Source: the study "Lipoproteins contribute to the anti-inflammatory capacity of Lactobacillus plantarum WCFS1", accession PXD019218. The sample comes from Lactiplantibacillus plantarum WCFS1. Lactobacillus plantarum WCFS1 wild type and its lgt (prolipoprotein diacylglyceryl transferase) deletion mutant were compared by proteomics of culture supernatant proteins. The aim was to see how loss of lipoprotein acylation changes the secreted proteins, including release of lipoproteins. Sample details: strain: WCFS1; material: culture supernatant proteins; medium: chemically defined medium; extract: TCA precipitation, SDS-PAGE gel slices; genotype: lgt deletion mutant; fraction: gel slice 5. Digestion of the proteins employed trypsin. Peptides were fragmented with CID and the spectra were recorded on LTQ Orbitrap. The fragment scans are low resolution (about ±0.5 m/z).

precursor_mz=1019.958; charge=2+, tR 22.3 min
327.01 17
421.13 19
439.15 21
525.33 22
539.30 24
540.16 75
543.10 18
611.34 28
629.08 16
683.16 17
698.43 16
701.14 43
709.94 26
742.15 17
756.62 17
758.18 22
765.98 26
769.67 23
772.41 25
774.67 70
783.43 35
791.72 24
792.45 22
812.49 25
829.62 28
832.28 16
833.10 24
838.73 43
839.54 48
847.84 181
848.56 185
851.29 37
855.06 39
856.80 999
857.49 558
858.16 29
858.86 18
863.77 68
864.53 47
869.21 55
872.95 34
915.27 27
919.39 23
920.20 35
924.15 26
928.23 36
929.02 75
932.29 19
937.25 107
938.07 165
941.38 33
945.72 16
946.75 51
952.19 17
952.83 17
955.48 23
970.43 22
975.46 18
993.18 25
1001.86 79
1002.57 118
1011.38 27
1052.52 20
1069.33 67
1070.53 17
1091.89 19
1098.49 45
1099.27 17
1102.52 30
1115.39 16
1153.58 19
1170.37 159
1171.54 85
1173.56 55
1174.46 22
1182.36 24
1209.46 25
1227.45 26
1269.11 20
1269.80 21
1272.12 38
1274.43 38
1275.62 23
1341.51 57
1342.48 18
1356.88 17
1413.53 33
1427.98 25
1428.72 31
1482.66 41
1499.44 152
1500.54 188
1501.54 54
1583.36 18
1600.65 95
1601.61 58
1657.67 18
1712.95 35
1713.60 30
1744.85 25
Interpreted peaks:
- 327.01: b2
- 439.15: y4
- 540.16: y5
- 683.16: b6
- 847.84: y17-18^2+
- 851.29: b8-18
- 856.80: y17^2+
- 869.21: b8
- 924.15: y9-17
- 937.25: b18-18^2+
- 938.07: y18^2+ or b18-17^2+
- 941.38: y9
- 970.43: b9
- 1069.33: y10
- 1098.49: b10
- 1170.37: y11
- 1171.54: y11 isotope
- 1209.46: b11-18
- 1227.45: b11
- 1341.51: b12
- 1342.48: b12 isotope
- 1413.53: y14
- 1499.44: b14
- 1500.54: y15
- 1501.54: y15 isotope
- 1600.65: b15
- 1601.61: b15 isotope
Likeliest peptide: YYPDSGSVTKENSATGSFE
P(correct): 0.99
Formula: C88H127N21O35
Intensity explained: 49%
Bonds covered: 11 of 18
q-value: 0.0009
Source protein: Lipoprotein (lp_0473, F9UKV7)
Position in protein: 310-328
Residues the ladder does not order: P3-D4, S7-V8, S13-A14, G16-E19